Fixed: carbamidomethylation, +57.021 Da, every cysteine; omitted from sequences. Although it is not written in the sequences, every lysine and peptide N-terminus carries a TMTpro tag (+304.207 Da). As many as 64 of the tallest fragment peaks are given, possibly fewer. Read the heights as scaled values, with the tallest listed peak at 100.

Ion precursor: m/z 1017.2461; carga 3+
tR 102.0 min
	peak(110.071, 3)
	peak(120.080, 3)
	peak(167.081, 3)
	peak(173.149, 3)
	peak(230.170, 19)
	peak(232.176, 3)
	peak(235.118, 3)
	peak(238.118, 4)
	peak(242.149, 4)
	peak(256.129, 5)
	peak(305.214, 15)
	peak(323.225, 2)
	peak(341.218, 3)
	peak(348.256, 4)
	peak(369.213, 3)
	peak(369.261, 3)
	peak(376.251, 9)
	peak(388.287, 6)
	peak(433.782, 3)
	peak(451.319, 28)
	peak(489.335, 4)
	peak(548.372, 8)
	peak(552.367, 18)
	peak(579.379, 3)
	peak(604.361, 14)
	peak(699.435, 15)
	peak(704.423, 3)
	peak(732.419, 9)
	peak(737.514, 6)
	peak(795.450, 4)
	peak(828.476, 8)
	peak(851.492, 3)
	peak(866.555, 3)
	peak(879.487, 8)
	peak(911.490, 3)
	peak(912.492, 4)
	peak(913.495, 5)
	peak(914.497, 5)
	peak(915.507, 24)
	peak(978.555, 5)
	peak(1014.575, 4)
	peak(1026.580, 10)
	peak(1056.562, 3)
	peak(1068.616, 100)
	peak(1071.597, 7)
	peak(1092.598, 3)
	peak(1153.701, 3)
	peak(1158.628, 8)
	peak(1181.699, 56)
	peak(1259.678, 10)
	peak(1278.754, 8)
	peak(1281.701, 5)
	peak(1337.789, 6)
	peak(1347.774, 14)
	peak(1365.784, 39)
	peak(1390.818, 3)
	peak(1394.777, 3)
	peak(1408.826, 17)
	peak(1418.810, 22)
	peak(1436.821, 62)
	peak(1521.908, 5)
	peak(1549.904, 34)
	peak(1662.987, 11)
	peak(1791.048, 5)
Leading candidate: KESDLPSAILQTSGVSEFTK (confident, 99%)
PTMs: only the fixed ones | Mass error: +0.0 ppm | Bonds covered: 18 of 19 | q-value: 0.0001 | Order taken from the database: S3-D4
What each peak is:
	peak(110.071, 3) <unknown>
	peak(120.080, 3) <immonium F>
	peak(167.081, 3) <unknown>
	peak(173.149, 3) <unknown>
	peak(230.170, 19) <unknown>
	peak(232.176, 3) <unknown>
	peak(235.118, 3) <unknown>
	peak(238.118, 4) <internal PSA-H2O>
	peak(242.149, 4) <internal LQ>
	peak(256.129, 5) <internal PSA>
	peak(305.214, 15) <whole tag>
	peak(323.225, 2) <unknown>
	peak(341.218, 3) <y3-H2O++>
	peak(348.256, 4) <unknown>
	peak(369.213, 3) <internal LPSA>
	peak(369.261, 3) <b1++>
	peak(376.251, 9) <unknown>
	peak(388.287, 6) <unknown>
	peak(433.782, 3) <b2++>
	peak(451.319, 28) <y1>
	peak(489.335, 4) <unknown>
	peak(548.372, 8) <unknown>
	peak(552.367, 18) <y2>
	peak(579.379, 3) <unknown>
	peak(604.361, 14) <unknown>
	peak(699.435, 15) <y3>
	peak(704.423, 3) <unknown>
	peak(732.419, 9) <unknown>
	peak(737.514, 6) <b1>
	peak(795.450, 4) <unknown>
	peak(828.476, 8) <y4>
	peak(851.492, 3) <unknown>
	peak(866.555, 3) <b2>
	peak(879.487, 8) <unknown>
	peak(911.490, 3) <unknown>
	peak(912.492, 4) <unknown>
	peak(913.495, 5) <unknown>
	peak(914.497, 5) <unknown>
	peak(915.507, 24) <y5>
	peak(978.555, 5) <unknown>
	peak(1014.575, 4) <y6>
	peak(1026.580, 10) <unknown>
	peak(1056.562, 3) <unknown>
	peak(1068.616, 100) <b4>
	peak(1071.597, 7) <y7>
	peak(1092.598, 3) <unknown>
	peak(1153.701, 3) <a5>
	peak(1158.628, 8) <y8>
	peak(1181.699, 56) <b5>
	peak(1259.678, 10) <y9>
	peak(1278.754, 8) <b6>
	peak(1281.701, 5) <unknown>
	peak(1337.789, 6) <a7>
	peak(1347.774, 14) <b7-H2O>
	peak(1365.784, 39) <b7>
	peak(1390.818, 3) <unknown>
	peak(1394.777, 3) <unknown>
	peak(1408.826, 17) <a8>
	peak(1418.810, 22) <b8-H2O>
	peak(1436.821, 62) <b8>
	peak(1521.908, 5) <a9>
	peak(1549.904, 34) <b9>
	peak(1662.987, 11) <b10>
	peak(1791.048, 5) <b11>

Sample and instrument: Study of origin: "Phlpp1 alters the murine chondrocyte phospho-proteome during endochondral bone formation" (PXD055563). Source organism: Mus musculus. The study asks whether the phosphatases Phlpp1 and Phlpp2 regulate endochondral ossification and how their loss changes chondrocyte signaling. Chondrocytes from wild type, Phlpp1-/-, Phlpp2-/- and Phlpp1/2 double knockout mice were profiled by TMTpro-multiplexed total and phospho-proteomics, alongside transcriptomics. Protein cleavage by trypsin. Acquisition was done on Orbitrap Fusion Lumos.